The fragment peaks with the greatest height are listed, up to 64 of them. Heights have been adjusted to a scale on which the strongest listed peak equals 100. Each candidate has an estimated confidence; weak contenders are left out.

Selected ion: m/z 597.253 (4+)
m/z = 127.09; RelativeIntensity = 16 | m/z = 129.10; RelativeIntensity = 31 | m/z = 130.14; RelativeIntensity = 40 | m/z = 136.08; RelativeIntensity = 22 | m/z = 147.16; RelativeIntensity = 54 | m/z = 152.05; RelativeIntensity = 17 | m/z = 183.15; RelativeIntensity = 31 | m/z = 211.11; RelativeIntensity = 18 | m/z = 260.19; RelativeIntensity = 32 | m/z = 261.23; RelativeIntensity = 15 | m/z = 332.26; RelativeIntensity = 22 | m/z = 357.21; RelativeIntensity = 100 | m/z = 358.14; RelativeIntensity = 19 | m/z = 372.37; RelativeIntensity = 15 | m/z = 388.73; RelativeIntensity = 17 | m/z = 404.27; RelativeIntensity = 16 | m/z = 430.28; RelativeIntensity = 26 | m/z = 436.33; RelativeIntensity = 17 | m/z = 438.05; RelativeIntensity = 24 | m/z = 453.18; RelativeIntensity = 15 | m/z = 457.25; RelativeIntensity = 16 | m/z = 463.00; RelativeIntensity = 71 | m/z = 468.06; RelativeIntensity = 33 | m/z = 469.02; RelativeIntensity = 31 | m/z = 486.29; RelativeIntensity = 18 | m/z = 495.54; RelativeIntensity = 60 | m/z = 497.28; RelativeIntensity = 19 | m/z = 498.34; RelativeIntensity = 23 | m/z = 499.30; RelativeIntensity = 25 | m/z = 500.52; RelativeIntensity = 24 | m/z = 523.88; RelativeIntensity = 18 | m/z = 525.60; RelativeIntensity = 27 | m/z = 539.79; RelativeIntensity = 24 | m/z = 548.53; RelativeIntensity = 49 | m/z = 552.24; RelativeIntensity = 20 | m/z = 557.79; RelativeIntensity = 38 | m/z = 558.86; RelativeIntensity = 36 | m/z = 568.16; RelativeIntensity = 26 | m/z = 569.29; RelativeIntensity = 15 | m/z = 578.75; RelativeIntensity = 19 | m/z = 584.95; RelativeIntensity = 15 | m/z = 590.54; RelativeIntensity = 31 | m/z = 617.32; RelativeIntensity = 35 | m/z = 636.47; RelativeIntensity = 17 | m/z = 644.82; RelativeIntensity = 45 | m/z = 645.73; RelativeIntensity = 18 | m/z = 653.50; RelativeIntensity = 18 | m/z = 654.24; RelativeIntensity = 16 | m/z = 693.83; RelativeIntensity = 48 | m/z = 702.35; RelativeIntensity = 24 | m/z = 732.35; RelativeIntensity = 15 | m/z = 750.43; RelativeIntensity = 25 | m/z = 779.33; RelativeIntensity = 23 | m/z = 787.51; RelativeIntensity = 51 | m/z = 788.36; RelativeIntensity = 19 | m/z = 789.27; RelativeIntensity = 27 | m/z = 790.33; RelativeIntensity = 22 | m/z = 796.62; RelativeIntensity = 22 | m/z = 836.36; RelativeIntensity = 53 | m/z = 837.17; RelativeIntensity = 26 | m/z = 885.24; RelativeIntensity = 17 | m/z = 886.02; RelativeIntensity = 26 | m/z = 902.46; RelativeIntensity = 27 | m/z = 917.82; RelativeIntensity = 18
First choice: GDHNRT(ph)LDRS(ph)GDLGDMEPLK
Estimated confidence: 0.99
Monoisotopic mass: 2384.9822 Da
Protein match: Catenin delta-1 (Ctnnd1, P30999)
Organism: Mus musculus
Measured neutral mass: 2384.983 Da
Order not shown by the fragments: G1-D12
Identified fragments:
ion	m/z
y1-H2O	129.10
y1	147.16
y2	260.19
b6-H3PO4^2	332.26
y3	357.21
y3+i	358.14
b7-H3PO4^2	388.73
y4	486.29
b12^3 or b8^2	495.54
a5 or b14^3	552.24
b15^3	590.54
y5	617.32
b11-H3PO4^2	636.47
b12-H3PO4^2	693.83
y6	732.35
b13-H3PO4^2	750.43
y7	789.27
b15-H3PO4^2	836.36
b15^2	885.24
y8	902.46

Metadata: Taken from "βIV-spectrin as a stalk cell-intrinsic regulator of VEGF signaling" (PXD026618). The sample was sourced from Mus musculus. Experimental condition: material: endothelial cells; extract: phosphopeptide enrichment, TiO2. Recorded on Orbitrap Fusion Lumos. MS2 resolution: low (0.5 m/z tolerance).